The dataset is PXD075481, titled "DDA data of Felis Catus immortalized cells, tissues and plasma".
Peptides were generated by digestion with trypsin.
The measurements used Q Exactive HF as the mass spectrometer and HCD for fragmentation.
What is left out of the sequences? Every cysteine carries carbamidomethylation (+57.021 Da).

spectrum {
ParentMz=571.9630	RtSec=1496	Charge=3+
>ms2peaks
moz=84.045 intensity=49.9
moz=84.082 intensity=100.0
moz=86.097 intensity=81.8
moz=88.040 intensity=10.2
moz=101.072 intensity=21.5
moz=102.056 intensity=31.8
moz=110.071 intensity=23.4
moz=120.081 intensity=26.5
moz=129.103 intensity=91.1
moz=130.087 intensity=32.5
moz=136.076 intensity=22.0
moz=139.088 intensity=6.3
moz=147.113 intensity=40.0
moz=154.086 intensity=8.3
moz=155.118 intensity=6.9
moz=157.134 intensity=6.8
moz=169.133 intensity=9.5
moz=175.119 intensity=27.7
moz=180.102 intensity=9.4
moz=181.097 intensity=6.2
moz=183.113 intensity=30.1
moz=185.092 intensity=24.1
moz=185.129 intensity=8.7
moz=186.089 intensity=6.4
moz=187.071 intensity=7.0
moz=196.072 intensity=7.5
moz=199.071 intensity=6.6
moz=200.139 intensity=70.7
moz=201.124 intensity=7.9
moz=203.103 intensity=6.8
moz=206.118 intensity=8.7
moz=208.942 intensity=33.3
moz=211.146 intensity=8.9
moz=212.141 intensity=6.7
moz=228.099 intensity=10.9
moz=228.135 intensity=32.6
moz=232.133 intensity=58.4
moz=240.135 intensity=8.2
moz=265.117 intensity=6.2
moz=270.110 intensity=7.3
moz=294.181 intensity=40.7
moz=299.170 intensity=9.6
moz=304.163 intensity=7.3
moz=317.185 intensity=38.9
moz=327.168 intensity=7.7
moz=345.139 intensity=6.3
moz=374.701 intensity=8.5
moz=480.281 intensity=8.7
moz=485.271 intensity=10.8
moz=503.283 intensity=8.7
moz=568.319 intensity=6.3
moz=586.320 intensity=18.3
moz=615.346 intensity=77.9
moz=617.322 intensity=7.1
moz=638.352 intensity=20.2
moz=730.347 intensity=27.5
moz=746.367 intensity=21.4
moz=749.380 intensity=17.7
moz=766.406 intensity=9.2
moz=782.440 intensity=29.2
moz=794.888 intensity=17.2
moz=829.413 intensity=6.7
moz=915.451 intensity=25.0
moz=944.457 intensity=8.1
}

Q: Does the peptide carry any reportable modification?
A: Modifications to report: none.

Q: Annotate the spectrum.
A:
* 84.082 = imm(K-17)
* 129.103 = y1-18
* 232.133 = y4-17^2+
* 84.045 = imm(E-18)
* 294.181 = y2
* 147.113 = y1
* 130.087 = y1-17
* 102.056 = imm(E)
* 120.081 = imm(F)
* 101.072 = imm(Q)
* 746.367 = b8
* 638.352 = y6
* 749.380 = y7-17
* 485.271 = b5-18
* 766.406 = y7
* 480.281 = y4
* 503.283 = b5
* 374.701 = y7-18^2+
* 617.322 = b7
* 212.141 = b2-18
* 829.413 = b9-18
* 345.139 = internal TGGE

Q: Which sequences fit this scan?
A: KTTATGGETTQASSVFK (0.99)

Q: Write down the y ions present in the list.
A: y1, y2, y4, y6 and y7.

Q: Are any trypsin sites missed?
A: 1, C-terminal to K1.